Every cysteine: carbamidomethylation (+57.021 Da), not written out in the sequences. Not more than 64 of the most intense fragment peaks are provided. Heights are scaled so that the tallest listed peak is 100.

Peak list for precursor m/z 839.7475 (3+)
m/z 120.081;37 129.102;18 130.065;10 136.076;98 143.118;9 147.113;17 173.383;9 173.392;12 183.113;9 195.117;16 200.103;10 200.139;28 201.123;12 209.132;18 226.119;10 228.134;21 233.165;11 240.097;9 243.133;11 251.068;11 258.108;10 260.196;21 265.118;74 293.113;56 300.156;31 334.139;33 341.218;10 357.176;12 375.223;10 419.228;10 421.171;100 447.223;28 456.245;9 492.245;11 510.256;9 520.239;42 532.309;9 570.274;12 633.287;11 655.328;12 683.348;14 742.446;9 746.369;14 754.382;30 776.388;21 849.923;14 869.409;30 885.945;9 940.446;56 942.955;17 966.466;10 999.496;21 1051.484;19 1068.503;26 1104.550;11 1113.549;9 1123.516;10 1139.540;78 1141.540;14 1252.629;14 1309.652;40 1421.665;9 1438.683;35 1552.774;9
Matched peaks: y1 +K (147.113); y2 +L (260.196); y3 +D (375.223); y6 +NGH (683.348); y7 +A (754.382); y8 +D (869.409); y9 +A (940.446); y10 +Q (1068.503); y11 +A (1139.540); y11^2+ (570.274); y12 +I (1252.629); y13 +G (1309.652); y13^2+ (655.328); y14 +E (1438.683); y15^2+ +I (776.388); y16^2+ +F (849.923); y18^2+ +DA (942.955); y19^2+ +I (999.496); b2 +YE (293.113); b3 +Q (421.171); b4 +V (520.239); y1-H2O (129.102); y10-NH3 (1051.484); y14-NH3 (1421.665); y21-NH3^2+ (1104.550); a2 (265.118); a4 (492.245); int AQ (200.103); int QV-CO (200.139); int QV (228.134); int EQ-H2O (240.097); int IE (243.133); int EQ (258.108); int IDA (300.156); int DAF (334.139); int QVI (341.218); int EQV (357.176); int IDAF (447.223); int QVID (456.245); imm F (120.081); imm Y (136.076)
Suggested sequence: YEQVIDAFIEGIAQADANGHDLK
Conf.: firm, 99%
Modifications: none
Formula: C111H169N29O38
Calculated monoisotopic mass: 2516.2183 Da
Precursor error: +0.9 ppm
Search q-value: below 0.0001

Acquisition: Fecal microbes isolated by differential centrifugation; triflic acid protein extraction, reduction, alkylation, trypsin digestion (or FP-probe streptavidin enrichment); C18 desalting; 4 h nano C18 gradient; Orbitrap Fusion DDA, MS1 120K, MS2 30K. Recorded for this sample: organism: human gut microbiota; material: fecal microbes (stool). enzyme=trypsin. Precursors were fragmented using HCD; instrument: Orbitrap Fusion.